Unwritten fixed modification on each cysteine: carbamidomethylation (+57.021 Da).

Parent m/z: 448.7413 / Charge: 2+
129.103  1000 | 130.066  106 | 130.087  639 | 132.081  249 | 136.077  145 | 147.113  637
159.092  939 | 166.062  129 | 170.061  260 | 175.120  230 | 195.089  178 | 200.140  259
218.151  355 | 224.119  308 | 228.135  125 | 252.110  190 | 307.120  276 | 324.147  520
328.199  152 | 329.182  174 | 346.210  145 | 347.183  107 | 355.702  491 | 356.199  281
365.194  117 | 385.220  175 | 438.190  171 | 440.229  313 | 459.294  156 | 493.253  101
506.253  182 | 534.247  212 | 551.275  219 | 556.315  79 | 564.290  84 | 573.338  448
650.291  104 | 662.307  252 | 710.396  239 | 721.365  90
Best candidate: WHNIQAK, confident
Molecular formula: C41H61N13O10; Intensity explained: 73%; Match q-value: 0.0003
Explained peaks:
129.103  1000 "y(1)-H2O" | 130.066  106 "unknown" | 130.087  639 "y(1)-NH3" | 132.081  249 "unknown" | 136.077  145 "unknown" | 147.113  637 "y(1)"
159.092  939 "immonium W" | 166.062  129 "unknown" | 170.061  260 "unknown" | 175.120  230 "unknown" | 195.089  178 "unknown" | 200.140  259 "y(2)-H2O"
218.151  355 "y(2)" | 224.119  308 "unknown" | 228.135  125 "int. NI" | 252.110  190 "int. HN" | 307.120  276 "unknown" | 324.147  520 "b(2)"
328.199  152 "y(3)-H2O" | 329.182  174 "y(3)-NH3" | 346.210  145 "y(3)" | 347.183  107 "unknown" | 355.702  491 "y(6)²⁺" | 356.199  281 "unknown"
365.194  117 "int. HNI" | 385.220  175 "unknown" | 438.190  171 "b(3)" | 440.229  313 "parent-NH3²⁺" | 459.294  156 "y(4)" | 493.253  101 "int. HNIQ"
506.253  182 "unknown" | 534.247  212 "b(4)-NH3" | 551.275  219 "b(4)" | 556.315  79 "y(5)-NH3" | 564.290  84 "unknown" | 573.338  448 "y(5)"
650.291  104 "unknown" | 662.307  252 "b(5)-NH3" | 710.396  239 "y(6)" | 721.365  90 "unknown"

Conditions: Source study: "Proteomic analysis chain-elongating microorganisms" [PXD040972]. Sample conditions: organism: Clostridium kluyveri-dominated enrichment culture; material: cell pellet; medium: mineral medium. The peptides come from proteins digested with trypsin. Which instrument and fragmentation? Q Exactive and HCD.